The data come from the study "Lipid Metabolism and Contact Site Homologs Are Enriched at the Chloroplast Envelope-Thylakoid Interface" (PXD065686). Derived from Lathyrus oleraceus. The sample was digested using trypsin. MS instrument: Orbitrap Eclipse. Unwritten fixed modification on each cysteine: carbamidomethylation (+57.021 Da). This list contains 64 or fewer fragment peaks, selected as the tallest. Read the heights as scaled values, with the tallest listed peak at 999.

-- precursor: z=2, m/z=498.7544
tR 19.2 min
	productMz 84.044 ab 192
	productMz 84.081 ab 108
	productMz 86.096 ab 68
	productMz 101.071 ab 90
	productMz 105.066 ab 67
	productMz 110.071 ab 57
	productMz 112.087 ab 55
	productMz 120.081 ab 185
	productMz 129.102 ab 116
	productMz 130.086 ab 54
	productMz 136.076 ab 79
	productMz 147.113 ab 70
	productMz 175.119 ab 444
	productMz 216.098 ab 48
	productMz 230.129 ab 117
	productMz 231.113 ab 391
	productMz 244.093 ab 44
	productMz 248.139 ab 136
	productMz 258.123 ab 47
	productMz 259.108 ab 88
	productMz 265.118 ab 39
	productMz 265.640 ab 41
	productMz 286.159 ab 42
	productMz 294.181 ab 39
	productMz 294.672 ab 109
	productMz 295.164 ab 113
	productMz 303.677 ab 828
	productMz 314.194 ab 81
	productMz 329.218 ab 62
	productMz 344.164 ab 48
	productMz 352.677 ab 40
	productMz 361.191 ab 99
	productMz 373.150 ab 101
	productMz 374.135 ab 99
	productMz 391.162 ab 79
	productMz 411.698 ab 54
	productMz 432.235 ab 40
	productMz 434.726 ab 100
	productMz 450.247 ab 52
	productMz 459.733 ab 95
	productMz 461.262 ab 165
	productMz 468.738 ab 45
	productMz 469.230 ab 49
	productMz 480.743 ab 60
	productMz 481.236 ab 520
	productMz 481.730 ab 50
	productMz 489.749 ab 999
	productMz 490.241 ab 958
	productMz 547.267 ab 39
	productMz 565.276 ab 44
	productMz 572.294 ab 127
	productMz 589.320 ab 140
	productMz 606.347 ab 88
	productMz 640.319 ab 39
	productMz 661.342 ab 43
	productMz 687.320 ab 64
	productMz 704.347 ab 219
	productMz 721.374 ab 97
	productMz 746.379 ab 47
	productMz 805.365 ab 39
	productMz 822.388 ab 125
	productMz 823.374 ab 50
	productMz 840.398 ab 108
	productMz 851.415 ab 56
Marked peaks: 84.04 [imm(Q-NH3)], 101.07 [a1], 112.09 [imm(R-NH3)], 120.08 [imm(F)], 175.12 [y1], 216.10 [int(DQ-CO)], 244.09 [int(DQ)], 248.14 [a2], 258.12 [b2-H2O], 259.11 [b2-NH3], 295.16 [y4-NH3²⁺], 303.68 [y4²⁺], 314.19 [y2-NH3], 352.68 [y5-NH3²⁺], 361.19 [y5²⁺], 373.15 [b3-H2O], 374.14 [b3-NH3], 391.16 [b3], 411.70 [b6²⁺], 432.24 [int(QFR)], 434.73 [y6²⁺], 461.26 [y3-NH3], 489.75 [prec-H2O²⁺], 490.24 [prec-NH3²⁺], 589.32 [y4-NH3], 606.35 [y4], 704.35 [y5-NH3], 721.37 [y5], 805.37 [b6-NH3], 822.39 [b6], 851.42 [y6-NH3]
Leading candidate: QFDQFRR, probability 75% or other, probability 25%